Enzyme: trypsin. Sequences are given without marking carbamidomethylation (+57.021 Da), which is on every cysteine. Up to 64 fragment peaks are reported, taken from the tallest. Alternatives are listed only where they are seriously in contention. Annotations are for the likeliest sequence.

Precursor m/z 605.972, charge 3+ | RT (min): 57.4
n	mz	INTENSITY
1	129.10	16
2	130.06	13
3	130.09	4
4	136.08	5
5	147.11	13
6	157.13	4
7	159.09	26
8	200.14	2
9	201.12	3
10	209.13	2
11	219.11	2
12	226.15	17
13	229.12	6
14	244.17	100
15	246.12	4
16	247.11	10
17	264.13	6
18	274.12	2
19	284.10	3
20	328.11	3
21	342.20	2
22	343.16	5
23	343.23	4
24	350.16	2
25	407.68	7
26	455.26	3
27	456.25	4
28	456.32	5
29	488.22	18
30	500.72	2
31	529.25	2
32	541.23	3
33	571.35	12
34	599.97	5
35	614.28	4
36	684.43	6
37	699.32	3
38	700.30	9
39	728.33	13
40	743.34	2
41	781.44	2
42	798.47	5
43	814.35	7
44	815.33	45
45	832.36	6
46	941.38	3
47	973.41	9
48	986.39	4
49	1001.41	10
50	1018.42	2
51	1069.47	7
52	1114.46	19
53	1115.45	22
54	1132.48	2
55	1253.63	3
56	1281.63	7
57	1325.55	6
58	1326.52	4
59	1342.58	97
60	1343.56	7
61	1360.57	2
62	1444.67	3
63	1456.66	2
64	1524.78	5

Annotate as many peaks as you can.
y1 = 147.11, y2 = 244.17, y3 = 343.23, y4 = 456.32, y5 = 571.35, y6 = 684.43, y7 = 798.47, y13 = 1524.78, b7 = 832.36, b9 = 1132.48, y1-H2O = 129.10, y1-NH3 = 130.09, y2-H2O = 226.15, y7-NH3 = 781.44, b2-H2O = 274.12, b4-NH3 = 488.22, b6-H2O = 699.32, b6-NH3 = 700.30, b6-H2O 2+ = 350.16, b7-H2O = 814.35, b7-NH3 = 815.33, b7-H2O 2+ = 407.68, b8-NH3 = 1001.41, b8-H2O 2+ = 500.72, b9-H2O = 1114.46, b9-NH3 = 1115.45, b10-H2O 2+ = 614.28, b11-H2O = 1342.58, b11-NH3 = 1343.56, b12-NH3 = 1456.66, b12-H2O 2+ = 728.33, a2 = 264.13, precursor-H2O 3+ = 599.97, internal ID-CO = 201.12, internal ID = 229.12, internal PN[Deamidated]D = 328.11, internal IDL = 342.20, internal NID = 343.16, internal NIDL = 456.25, immonium Y = 136.08, immonium W = 159.09

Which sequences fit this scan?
{"QYGRPN[Deamidated]DWNIDLVPK": 0.95}

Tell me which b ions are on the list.
b7 and b9.

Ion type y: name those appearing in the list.
y1, y2, y3, y4, y5, y6, y7 and y13.

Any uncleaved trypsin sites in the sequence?
Zero.

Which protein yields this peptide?
Rab GDP dissociation inhibitor (SMACR_01701, A0A8S9A132), residues 71 to 85.